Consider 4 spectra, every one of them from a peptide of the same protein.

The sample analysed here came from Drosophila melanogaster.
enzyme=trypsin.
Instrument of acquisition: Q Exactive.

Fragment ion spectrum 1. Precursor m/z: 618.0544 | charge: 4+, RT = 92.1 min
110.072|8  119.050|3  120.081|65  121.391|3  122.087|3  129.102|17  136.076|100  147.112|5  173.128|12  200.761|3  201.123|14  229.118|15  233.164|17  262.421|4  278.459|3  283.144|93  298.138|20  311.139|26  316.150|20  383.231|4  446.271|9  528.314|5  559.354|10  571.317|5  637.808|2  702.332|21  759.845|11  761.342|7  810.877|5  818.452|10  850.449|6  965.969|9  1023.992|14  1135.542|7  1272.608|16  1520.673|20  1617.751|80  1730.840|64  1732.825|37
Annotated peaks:
y1: 147.112
y4: 446.271
y5: 559.354
y7: 818.452
y11: 1272.608
y12 2+: 702.332
y13 2+: 759.845
y14: 1617.751
y15: 1730.840
y17 2+: 965.969
b2: 311.139
y1-H2O: 129.102
a2: 283.144
internal-SI-CO: 173.128
internal-SI: 201.123
internal-ID: 229.118
internal-IDS-H2O: 298.138
internal-IDS: 316.150
H immonium: 110.072
F immonium: 120.081
Y immonium: 136.076
Putative peptide: YFIDSIIVDMHAMDC[+57.0215]VLGNKK - 99%

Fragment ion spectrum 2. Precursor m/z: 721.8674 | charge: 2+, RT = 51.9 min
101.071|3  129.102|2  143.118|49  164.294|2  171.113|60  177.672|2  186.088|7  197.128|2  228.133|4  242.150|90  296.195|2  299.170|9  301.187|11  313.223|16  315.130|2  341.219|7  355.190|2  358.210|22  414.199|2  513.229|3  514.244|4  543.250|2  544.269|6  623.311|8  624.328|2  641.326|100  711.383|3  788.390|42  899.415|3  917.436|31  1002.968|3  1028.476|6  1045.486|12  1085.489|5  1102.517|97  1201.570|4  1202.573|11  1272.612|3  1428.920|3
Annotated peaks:
y3: 301.187
y4: 358.210
y6: 544.269
y7: 641.326
y8: 788.390
y9: 917.436
y10: 1045.486
y11: 1102.517
y13: 1272.612
b2: 171.113
b3: 242.150
b4: 341.219
y1-H2O: 129.102
y7-H2O: 623.311
y10-NH3: 1028.476
y10-H2O 2+: 514.244
y11-NH3: 1085.489
y11-NH3 2+: 543.250
a2: 143.118
a4: 313.223
internal-GQ: 186.088
internal-AVG: 228.133
internal-GQE: 315.130
internal-VGQE: 414.199
Q immonium: 101.071
Putative peptide: AVAVGQEFPGEGPGK - 99%

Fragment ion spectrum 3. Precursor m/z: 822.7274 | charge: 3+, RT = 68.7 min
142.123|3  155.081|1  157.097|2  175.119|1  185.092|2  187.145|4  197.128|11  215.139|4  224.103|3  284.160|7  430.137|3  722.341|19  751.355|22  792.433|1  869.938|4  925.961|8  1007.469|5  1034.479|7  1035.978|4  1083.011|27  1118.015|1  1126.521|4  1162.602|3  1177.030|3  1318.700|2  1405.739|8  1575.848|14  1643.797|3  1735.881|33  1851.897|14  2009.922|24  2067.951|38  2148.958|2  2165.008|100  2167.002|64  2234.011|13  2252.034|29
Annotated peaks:
y1: 175.119
y6: 792.433
y9: 1162.602
y10: 1318.700
y11: 1405.739
y13: 1575.848
y14: 1735.881
y15 2+: 925.961
y17: 2067.951
y17 2+: 1034.479
y18: 2165.008
y18 2+: 1083.011
y18 3+: 722.341
y19: 2252.034
y19 2+: 1126.521
y19 3+: 751.355
b2: 215.139
y19-H2O: 2234.011
y19-NH3 2+: 1118.015
b2-H2O: 197.128
b3-H2O: 284.160
a2: 187.145
internal-PG: 155.081
internal-SP-CO: 157.097
internal-SP: 185.092
internal-PGC[+57.0215]D: 430.137
Putative peptide: LTSPGC[+57.0215]DC[+57.0215]GISRPC[+57.0215]LTQQLFR - 99%

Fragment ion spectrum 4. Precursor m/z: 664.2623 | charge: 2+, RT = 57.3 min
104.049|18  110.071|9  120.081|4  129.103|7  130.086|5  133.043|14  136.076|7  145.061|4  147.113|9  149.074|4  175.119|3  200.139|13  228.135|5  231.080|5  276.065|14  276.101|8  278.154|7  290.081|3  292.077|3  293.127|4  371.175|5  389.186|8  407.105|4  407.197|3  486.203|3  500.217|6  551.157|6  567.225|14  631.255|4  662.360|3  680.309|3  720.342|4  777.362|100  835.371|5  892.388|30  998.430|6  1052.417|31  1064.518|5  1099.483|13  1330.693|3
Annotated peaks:
y1: 147.113
y2: 278.154
y3: 407.197
y4: 567.225
y5: 680.309
y6: 777.362
y6 2+: 389.186
y7: 892.388
y8: 1052.417
b2: 145.061
b3: 276.101
b5: 551.157
y1-H2O: 129.103
y1-NH3: 130.086
internal-C[+57.0215]D: 276.065
internal-C[+57.0215]E: 290.081
internal-MC[+57.0215]: 292.077
internal-PLC[+57.0215]: 371.175
internal-MC[+57.0215]D: 407.105
internal-C[+57.0215]DPL: 486.203
internal-PLC[+57.0215]E: 500.217
internal-PLC[+57.0215]EM: 631.255
C(cam) immonium: 133.043
Putative peptide: SGMC[+57.0215]DPLC[+57.0215]EMK - 99%

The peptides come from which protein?
PFTAIRE-interacting factor 1B (Pif1B, Q8WTI7).

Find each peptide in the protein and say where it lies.
LTSPGCDCGISRPCLTQQLFR (478-498), SGMCDPLCEMK (861-871), YFIDSIIVDMHAMDCVLGNKK (872-892), AVAVGQEFPGEGPGK (980-994).

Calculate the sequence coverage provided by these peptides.
68 of 1041 residues (7%).